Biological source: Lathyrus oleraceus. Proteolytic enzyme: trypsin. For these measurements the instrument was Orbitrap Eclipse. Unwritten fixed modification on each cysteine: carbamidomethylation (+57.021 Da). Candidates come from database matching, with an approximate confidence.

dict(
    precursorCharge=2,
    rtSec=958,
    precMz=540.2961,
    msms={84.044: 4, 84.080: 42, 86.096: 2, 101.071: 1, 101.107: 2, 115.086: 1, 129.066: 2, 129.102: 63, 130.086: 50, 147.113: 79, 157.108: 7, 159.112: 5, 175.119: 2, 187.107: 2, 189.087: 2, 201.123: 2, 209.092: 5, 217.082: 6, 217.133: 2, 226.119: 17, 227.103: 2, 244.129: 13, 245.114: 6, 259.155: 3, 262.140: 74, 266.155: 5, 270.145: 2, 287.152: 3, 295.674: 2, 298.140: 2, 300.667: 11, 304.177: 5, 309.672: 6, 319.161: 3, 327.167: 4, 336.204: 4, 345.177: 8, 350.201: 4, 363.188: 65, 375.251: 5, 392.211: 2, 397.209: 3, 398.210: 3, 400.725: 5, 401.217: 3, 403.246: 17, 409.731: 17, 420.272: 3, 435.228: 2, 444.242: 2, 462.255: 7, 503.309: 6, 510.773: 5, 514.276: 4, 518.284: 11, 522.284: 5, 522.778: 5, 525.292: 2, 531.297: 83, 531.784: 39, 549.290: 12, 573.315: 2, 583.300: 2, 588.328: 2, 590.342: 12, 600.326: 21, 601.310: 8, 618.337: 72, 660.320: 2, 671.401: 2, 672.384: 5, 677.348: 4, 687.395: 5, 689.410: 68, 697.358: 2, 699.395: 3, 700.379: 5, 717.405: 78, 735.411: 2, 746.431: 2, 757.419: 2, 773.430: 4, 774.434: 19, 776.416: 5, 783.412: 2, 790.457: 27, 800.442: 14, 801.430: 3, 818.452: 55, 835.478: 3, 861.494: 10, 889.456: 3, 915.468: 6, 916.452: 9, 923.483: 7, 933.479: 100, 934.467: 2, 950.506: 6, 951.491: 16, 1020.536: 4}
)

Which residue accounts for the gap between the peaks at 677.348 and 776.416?
With a residue mass of 99.068, valine (V) matches the gap of 99.068.

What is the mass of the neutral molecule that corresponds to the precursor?
The expression (m/z − 1.00728) × 2 evaluates to 1078.578 Da.

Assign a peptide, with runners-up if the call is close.
#1 RFVQSVTDK: 99%

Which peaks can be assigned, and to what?
84.044: imm(Q-NH3)
84.080: imm(K-NH3)
101.071: imm(Q)
101.107: imm(K)
129.102: y_1-H2O
130.086: y_1-NH3
147.113: y_1
159.112: internal-SV-CO
187.107: internal-SV
189.087: internal-TD-CO
201.123: internal-VT
217.082: internal-TD
244.129: y_2-H2O
245.114: y_2-NH3
262.140: y_2
266.155: b_4^2
287.152: b_2-NH3
300.667: b_5-H2O^2
304.177: b_2
309.672: b_5^2
345.177: y_3-H2O
350.201: b_6-H2O^2
363.188: y_3
375.251: a_3
400.725: b_7-H2O^2
401.217: b_7-NH3^2
403.246: b_3
409.731: b_7^2
444.242: y_4-H2O
462.255: y_4
514.276: b_4-NH3
531.784: p-NH3^2
549.290: y_5
590.342: a_5
600.326: b_5-H2O
601.310: b_5-NH3
618.337: b_5
660.320: y_6-NH3
677.348: y_6
689.410: a_6
699.395: b_6-H2O
700.379: b_6-NH3
717.405: b_6
776.416: y_7
790.457: a_7
800.442: b_7-H2O
801.430: b_7-NH3
818.452: b_7
915.468: b_8-H2O
916.452: b_8-NH3
923.483: y_8
933.479: b_8